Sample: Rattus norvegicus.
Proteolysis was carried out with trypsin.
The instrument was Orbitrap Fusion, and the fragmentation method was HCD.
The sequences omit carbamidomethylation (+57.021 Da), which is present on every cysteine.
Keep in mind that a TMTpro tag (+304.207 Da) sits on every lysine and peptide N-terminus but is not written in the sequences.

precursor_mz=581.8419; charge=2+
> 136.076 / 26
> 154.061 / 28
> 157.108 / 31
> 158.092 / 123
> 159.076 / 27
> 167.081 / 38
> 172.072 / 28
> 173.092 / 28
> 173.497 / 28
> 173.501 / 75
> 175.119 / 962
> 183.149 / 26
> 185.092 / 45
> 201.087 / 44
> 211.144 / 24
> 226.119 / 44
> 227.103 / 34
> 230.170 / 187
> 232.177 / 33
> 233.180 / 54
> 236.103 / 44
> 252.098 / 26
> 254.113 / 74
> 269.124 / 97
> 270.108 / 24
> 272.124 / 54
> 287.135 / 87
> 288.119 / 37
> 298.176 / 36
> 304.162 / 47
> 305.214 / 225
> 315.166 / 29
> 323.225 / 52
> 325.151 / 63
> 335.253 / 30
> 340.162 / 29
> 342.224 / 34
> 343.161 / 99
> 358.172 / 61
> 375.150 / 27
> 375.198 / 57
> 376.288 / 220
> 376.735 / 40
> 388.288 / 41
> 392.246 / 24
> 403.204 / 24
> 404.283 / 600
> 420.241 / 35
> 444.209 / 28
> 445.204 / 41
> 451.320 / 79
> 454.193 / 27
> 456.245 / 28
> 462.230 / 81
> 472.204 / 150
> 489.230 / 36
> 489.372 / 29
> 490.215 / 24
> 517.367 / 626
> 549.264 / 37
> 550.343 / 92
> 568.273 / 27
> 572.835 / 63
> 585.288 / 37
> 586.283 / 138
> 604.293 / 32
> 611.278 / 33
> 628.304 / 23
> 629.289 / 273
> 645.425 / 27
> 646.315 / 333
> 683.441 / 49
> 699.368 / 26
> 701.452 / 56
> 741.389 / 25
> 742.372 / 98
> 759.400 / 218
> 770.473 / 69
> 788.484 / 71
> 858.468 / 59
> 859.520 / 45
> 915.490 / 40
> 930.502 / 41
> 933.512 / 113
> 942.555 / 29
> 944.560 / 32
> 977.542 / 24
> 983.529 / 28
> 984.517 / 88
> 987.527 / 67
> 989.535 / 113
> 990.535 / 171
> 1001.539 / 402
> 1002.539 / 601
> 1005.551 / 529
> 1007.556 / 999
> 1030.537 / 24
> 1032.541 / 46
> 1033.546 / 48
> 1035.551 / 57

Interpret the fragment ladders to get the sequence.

The precursor ion (m/z 581.8419, charge 2+) has a neutral mass of 1161.669 Da.

y series from the C-terminal end, starting value H2O + H+ (19.018):
y1 175.119: +156.101 = R
y2 304.162: +129.043 = E
y3 375.198: +71.036 = A
y4 462.230: +87.032 = S
y5 549.264: +87.034 = S
y6 646.315: +97.051 = P
y7 759.400: +113.085 = L/I
From the final y ion to the whole peptide (MH+): 403.28 = V with the terminal +304.21

The b ladder begins at 1.007 (a proton) and is read from the N-terminus:
b1 404.283: +403.276 = V with the terminal +304.21
b2 517.367: +113.084 = L/I
b4 701.452: +184.085 = a gap consistent with P + S
b5 788.484: +87.032 = S
b6 859.520: +71.036 = A
From the end of the b ladder to the whole peptide (MH+, less water): 285.15 = a gap consistent with E + R, or V + W

VLPSSAER, calculated mass 1161.668 Da, is the peptide that was matched. The steps do not tell L from I, so the letters chosen there are not shown by the ladders.

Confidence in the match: near certain
Fragment assignments: y1-H2O 157.108, y1-NH3 158.092, int SA 159.076, int PS-H2O 167.081, int AE-CO 173.092, y1 175.119, int LP-CO 183.149, int PS 185.092, int AE 201.087, int LP 211.144, int PSS-H2O 254.113, int SAE-H2O 270.108, int PSS 272.124, y2-NH3 287.135, int SAE 288.119, int LPS 298.176, y2 304.162, whole tag 305.214, int PSSA 343.161, y3-NH3 358.172, int SSAE 375.150, y3 375.198, a1 376.288, b1 404.283, y4-NH3 445.204, y4 462.230, int PSSAE 472.204, a2 489.372, b2 517.367, y5 549.264, precursor-H2O 2+ 572.835, y6-H2O 628.304, y6-NH3 629.289, y6 646.315, b4-H2O 683.441, b4 701.452, y7-H2O 741.389, y7-NH3 742.372, y7 759.400, b5-H2O 770.473, b5 788.484, b6 859.520